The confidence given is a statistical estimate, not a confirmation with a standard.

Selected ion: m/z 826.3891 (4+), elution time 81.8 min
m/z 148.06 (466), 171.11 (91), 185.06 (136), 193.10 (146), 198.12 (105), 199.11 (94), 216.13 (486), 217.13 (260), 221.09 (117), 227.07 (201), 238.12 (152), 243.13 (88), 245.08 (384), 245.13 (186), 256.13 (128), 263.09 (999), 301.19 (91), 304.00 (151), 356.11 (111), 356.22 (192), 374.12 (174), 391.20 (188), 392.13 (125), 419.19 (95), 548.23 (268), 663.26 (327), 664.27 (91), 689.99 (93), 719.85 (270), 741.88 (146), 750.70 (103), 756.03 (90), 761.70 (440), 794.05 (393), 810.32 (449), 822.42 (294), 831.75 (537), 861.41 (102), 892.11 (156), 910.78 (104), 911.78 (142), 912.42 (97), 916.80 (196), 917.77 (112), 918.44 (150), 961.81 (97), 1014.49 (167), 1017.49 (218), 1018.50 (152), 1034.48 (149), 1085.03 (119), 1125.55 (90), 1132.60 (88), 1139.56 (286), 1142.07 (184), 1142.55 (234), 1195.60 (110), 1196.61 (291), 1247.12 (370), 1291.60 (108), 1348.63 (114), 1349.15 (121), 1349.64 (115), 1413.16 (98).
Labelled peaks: [(148.06, "y1"), (263.09, "y2"), (392.13, "y3"), (810.32, "y7"), (216.13, "b2"), (861.41, "b15++"), (918.44, "b16++"), (1085.03, "b19++"), (761.70, "b20+++"), (794.05, "b21+++"), (1247.12, "b22++"), (831.75, "b22+++"), (245.08, "y2-H2O"), (374.12, "y3-H2O"), (198.12, "b2-H2O"), (199.11, "b2-NH3"), (193.10, "int. GY-CO"), (217.13, "int. PF-CO"), (221.09, "int. GY"), (238.12, "int. PTG-H2O"), (245.13, "int. PF"), (256.13, "int. PTG"), (419.19, "int. PTGY"), (548.23, "int. PTGYE")]
Rank 1: SKPFPWGDGNHTLFHNPHVNPLPTGYEDE
Reliability: fairly confident
Chemical formula: C151H208N40O45; Share of listed intensity explained: 53%; Backbone bonds with an ion: 10 of 28; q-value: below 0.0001; Protein: Cytochrome c oxidase subunit 6A1, mitochondrial (COX6A1, P13182); Protein positions: 81-109; Taxon: Bos taurus; Precursor neutral mass: 3301.527 Da

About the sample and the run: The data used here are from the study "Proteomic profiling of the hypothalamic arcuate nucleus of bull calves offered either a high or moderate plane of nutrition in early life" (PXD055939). Sample species: Bos taurus. The study asks how a high versus moderate plane of nutrition from 2 to 12 weeks of age affects the proteome of the hypothalamic arcuate nucleus in dairy bull calves, in the context of earlier reproductive development. Arcuate nucleus tissue was collected at 12 weeks of age from calves in both diet groups and analysed by label-free proteomics, alongside miRNA and mRNA sequencing. Conditions of this sample: material: hypothalamic arcuate nucleus. The protease here was trypsin. The mass spectrometer used was Q Exactive HF, with HCD as the fragmentation method.